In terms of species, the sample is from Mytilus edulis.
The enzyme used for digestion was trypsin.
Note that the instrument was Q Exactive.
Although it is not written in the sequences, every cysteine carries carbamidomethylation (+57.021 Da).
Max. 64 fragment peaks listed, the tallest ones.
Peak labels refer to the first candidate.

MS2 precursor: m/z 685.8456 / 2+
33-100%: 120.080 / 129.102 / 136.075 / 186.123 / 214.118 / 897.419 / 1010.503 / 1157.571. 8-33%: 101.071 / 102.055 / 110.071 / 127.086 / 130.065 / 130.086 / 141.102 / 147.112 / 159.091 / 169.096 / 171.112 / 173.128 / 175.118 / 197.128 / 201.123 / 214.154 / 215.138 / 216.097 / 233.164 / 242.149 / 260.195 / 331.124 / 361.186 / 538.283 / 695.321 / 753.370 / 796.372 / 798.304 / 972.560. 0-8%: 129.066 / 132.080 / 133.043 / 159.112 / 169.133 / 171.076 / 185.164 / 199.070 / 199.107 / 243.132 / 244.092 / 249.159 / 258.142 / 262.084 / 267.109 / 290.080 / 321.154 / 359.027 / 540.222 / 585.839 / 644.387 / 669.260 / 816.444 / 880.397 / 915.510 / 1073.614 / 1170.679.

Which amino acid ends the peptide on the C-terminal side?
R, arginine.

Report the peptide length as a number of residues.
Residues: 11.

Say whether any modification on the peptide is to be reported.
No, there is none to report.

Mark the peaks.
y(1) +R: 175.118
y(5): 695.321
y(6) +T: 796.372
y(7) +T: 897.419
y(8) +I: 1010.503
y(9) +F: 1157.571
b(2) +NV: 214.118
b(3) +F: 361.186
y(2)-NH3: 321.154
y(7)-NH3: 880.397
a(2): 186.123
int. IT-H2O: 197.128
int. IT: 215.138
immonium F: 120.080
immonium Y: 136.075
immonium W: 159.091

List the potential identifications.
NVFITTGNWYR
Confidence in the match: 99%
Likely co-fragmented peptide: CEIHEEWAEGKEDMLQSQDYLK, 4+, precursor 685.31. Ions: y(1) 147.112, y(2) 260.195, b(2) 290.080, y(4) 538.283, b(4) 540.222, b(5) 669.260, b(6) 798.304